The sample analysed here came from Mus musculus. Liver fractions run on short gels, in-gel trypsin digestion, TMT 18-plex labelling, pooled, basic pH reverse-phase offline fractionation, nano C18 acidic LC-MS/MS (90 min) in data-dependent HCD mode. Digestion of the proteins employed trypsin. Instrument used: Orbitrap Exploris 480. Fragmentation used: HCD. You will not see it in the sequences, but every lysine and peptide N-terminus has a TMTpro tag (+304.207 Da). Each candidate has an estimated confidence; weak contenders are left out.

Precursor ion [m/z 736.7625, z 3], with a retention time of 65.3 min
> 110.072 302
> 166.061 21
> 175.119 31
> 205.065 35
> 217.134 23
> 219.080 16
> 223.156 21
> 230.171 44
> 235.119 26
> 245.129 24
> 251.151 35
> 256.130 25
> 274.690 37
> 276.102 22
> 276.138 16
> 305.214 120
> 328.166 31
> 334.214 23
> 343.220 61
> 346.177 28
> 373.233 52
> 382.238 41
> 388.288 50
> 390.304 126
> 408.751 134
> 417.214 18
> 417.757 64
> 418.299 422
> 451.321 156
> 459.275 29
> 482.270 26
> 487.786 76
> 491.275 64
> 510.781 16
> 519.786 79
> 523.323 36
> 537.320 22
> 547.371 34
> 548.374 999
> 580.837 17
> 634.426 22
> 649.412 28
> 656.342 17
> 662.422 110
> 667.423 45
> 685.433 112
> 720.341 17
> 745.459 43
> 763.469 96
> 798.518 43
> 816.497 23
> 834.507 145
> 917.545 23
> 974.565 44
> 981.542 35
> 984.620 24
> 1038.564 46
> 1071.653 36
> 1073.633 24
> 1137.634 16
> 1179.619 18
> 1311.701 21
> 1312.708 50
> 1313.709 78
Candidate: LPFTAM[Oxidation]GVSSVIHPK [confident, 99%]
Modified residues: oxidation on M6; Chemical formula: C89[13C]14H168N20[15N]4O26S; Monoisotopic mass: 2207.2633 Da; Precursor error: +1.1 ppm; From protein: Oxygen-dependent coproporphyrinogen-III oxidase, mitochondrial (Cpox, P36552); Species: Mus musculus; Neutral mass: 2207.266 Da; Order not shown by the fragments: P2-F3
Matched peaks: y2 (548.374), b1 (418.299), imm H (110.072), y1 (451.321), b5 (834.507), a1 (390.304), tag ion (305.214), y3 (685.433), b3 (662.422), b4 (763.469), y3^2+ (343.220), b7 (1038.564), y3-H2O (667.423), b7-CH4SO (974.565), y4 (798.518), b4-H2O (745.459), y2^2+ (274.690), y7 (1071.653), internal IH (251.151), b6 (981.542), internal M[Oxidation]G (205.065), internal PFT-H2O (328.166), internal PFT (346.177), internal HP (235.119), b8-CH4SO (1073.633), internal PF (245.129), y6 (984.620), internal PF-CO (217.134), b5-H2O (816.497), b6-CH4SO (917.545), a3 (634.426), internal AM[Oxidation]G (276.102), b10 (1311.701), internal IH-CO (223.156), internal PFTA (417.214), internal AM[Oxidation] (219.080), b8 (1137.634)